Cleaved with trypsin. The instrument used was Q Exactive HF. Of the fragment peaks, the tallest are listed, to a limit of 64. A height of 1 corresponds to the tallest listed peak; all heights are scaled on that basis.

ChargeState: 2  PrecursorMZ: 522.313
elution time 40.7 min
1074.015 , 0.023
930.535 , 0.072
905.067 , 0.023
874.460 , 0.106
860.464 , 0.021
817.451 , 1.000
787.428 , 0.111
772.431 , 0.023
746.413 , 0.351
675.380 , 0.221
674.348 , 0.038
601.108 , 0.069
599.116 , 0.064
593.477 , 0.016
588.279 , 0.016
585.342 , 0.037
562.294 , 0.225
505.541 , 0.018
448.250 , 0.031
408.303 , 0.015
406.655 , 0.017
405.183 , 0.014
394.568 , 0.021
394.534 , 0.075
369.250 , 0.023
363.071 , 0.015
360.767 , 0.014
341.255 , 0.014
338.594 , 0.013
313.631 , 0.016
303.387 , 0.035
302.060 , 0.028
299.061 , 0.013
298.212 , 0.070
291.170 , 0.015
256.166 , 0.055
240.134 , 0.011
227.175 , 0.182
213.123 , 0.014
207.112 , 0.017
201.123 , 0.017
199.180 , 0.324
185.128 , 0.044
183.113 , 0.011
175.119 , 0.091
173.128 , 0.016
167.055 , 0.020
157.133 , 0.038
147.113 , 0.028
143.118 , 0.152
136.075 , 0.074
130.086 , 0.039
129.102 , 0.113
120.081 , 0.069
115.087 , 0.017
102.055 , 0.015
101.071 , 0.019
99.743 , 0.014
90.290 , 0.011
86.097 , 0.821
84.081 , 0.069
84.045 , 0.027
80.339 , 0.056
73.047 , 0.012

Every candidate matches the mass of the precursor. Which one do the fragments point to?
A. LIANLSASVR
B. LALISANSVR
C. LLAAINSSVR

Choose C, LLAAINSSVR. Ion types: b and y; matched: 6 for A, 5 for B and 10 for C.

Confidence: high
What each peak is:
ion	m/z
y8	817.451
immonium L/I	86.097
y7	746.413
a2	199.180
y5	562.294
y6	675.380
b2	227.175
y1	175.119
y9	930.535
b3	298.212
LAA internal	256.166
LA internal	185.128
LA-28 internal	157.133
y4	448.250
b4	369.250
a4	341.255